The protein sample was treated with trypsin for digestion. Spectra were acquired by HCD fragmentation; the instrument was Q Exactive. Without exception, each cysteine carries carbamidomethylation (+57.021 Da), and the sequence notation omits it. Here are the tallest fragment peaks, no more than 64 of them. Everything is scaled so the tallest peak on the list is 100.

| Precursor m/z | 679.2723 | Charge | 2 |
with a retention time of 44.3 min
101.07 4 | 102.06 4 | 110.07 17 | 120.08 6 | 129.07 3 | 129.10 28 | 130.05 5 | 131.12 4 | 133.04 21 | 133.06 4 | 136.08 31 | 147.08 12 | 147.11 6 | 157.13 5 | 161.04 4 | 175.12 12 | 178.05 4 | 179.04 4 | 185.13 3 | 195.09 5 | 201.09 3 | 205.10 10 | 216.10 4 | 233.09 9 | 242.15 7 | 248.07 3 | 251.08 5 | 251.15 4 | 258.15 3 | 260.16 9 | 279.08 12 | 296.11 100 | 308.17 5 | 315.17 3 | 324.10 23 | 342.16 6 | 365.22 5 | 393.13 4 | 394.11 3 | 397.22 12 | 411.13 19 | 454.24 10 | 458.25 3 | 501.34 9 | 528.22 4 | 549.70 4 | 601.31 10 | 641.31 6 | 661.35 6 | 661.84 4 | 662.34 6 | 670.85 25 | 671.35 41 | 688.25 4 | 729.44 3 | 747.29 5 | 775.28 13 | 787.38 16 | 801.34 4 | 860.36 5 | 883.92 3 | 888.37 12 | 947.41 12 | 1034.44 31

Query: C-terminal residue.
Glutamine, written Q.

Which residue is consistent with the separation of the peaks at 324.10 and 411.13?
For a gap of 87.03, the match is serine (S), with residue mass 87.03.

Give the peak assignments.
[(296.11, "a2"), (1034.44, "y9"), (136.08, "Y immonium"), (324.10, "b2"), (133.04, "a1"), (411.13, "b3"), (110.07, "H immonium"), (787.38, "y7"), (947.41, "y8"), (397.22, "y3"), (147.08, "y1"), (454.24, "y4"), (601.31, "y5"), (205.10, "int. FG"), (260.16, "y2"), (242.15, "y2-H2O"), (120.08, "F immonium"), (342.16, "int. FGH"), (308.17, "int. GHI"), (195.09, "int. GH"), (130.05, "y1-NH3"), (101.07, "Q immonium"), (102.06, "E immonium"), (393.13, "b3-H2O"), (251.15, "int. HI"), (549.70, "b9++"), (248.07, "int. SC"), (129.07, "y1-H2O")]

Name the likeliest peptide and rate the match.
CYSCGEFGHIQ
Match confidence: 99%